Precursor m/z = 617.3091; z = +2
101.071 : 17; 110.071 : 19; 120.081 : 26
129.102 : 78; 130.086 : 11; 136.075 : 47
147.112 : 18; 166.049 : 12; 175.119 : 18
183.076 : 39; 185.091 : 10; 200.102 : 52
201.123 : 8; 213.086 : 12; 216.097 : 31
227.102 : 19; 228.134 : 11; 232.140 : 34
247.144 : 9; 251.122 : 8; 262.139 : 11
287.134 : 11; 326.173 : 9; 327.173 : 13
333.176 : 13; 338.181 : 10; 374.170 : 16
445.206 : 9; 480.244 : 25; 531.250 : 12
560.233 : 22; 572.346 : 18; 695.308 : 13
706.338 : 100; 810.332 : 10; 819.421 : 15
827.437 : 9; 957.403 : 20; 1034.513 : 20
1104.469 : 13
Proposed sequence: AQSQIPEFADK
ID confidence: 0.99
Runners-up: none in contention
Modifications: none | Matched intensity: 63% | Cleavages seen: 8 of 10 | Source protein: SNAPIN protein homolog (Snapin, Q9VQF9) | Taxon: Drosophila melanogaster
Annotated peaks:
101.071 : 17 [immonium Q]; 110.071 : 19 [unassigned]; 120.081 : 26 [immonium F]
129.102 : 78 [y1-H2O]; 130.086 : 11 [y1-NH3]; 136.075 : 47 [unassigned]
147.112 : 18 [y1]; 166.049 : 12 [unassigned]; 175.119 : 18 [unassigned]
183.076 : 39 [b2-NH3]; 185.091 : 10 [unassigned]; 200.102 : 52 [b2]
201.123 : 8 [unassigned]; 213.086 : 12 [unassigned]; 216.097 : 31 [int. QS]
227.102 : 19 [int. PE]; 228.134 : 11 [unassigned]; 232.140 : 34 [unassigned]
247.144 : 9 [unassigned]; 251.122 : 8 [unassigned]; 262.139 : 11 [y2]
287.134 : 11 [b3]; 326.173 : 9 [unassigned]; 327.173 : 13 [unassigned]
333.176 : 13 [y3]; 338.181 : 10 [unassigned]; 374.170 : 16 [int. PEF]
445.206 : 9 [int. PEFA]; 480.244 : 25 [y4]; 531.250 : 12 [unassigned]
560.233 : 22 [int. PEFAD]; 572.346 : 18 [unassigned]; 695.308 : 13 [unassigned]
706.338 : 100 [y6]; 810.332 : 10 [unassigned]; 819.421 : 15 [y7]
827.437 : 9 [unassigned]; 957.403 : 20 [unassigned]; 1034.513 : 20 [y9]
1104.469 : 13 [unassigned]

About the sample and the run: The sample under study is from Drosophila melanogaster. Digestion was done with trypsin. Note that the data were acquired on Q Exactive with HCD fragmentation.